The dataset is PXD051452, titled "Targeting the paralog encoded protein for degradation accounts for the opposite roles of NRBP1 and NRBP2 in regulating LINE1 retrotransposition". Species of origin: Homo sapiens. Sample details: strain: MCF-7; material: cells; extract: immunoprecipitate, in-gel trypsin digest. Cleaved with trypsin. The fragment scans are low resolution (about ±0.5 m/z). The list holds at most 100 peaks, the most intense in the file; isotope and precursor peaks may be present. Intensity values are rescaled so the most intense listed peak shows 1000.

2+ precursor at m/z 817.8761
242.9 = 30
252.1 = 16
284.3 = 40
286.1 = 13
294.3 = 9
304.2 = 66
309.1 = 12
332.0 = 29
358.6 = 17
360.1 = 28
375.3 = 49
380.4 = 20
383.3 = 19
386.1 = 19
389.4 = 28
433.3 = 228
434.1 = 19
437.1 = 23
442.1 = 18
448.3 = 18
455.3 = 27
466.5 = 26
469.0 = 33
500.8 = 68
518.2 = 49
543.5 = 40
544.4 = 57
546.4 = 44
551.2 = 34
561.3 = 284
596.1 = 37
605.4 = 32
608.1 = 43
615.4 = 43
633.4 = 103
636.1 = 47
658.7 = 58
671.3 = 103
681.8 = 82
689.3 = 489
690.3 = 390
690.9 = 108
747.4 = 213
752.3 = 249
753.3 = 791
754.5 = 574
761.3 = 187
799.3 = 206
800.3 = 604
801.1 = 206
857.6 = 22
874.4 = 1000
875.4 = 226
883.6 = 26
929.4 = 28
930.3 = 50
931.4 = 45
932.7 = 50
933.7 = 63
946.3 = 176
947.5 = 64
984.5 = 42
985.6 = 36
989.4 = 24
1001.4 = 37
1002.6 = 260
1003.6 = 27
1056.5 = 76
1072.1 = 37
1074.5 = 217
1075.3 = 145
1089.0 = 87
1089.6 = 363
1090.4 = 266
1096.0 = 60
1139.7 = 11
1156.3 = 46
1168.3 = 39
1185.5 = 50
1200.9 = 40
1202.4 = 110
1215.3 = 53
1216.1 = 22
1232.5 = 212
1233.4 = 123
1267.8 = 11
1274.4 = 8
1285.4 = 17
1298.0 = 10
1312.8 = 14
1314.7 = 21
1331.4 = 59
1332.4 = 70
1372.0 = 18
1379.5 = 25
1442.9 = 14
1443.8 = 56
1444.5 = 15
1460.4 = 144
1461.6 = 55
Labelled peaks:
- y2, 304.2
- a4, 375.3
- y3, 433.3
- y3+i, 434.1
- a5, 518.2
- b5, 546.4
- y4, 561.3
- a6, 605.4
- b6-H2O, 615.4
- b6, 633.4
- y5-H2O, 671.3
- y5, 689.3
- b7, 761.3
- y6-H2O, 799.3
- b8-H2O or y6-NH3, 800.3
- y7, 874.4
- y7+i, 875.4
- b9-NH3, 929.4
- b9, 946.3
- b9+i, 947.5
- y8-H2O, 984.5
- y8, 1002.6
- y8+i, 1003.6
- b10-H2O, 1056.5
- b10, 1074.5
- y9, 1089.6
- b11-NH3, 1185.5
- b11, 1202.4
- y10, 1232.5
- y10+i, 1233.4
- b12, 1331.4
- y11, 1379.5
- b13, 1460.4
Matches:
#1 AALM(ox)E(me)SQGQQQEER | fairly confident, 90%
Modifications: oxidation on M4 and methylation on E5
Elemental formula: C64H107N21O27S
Share of listed intensity explained: 54%
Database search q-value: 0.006
From protein: Nuclear mitotic apparatus protein 1 (NUMA1, Q14980)
Residues: 986-999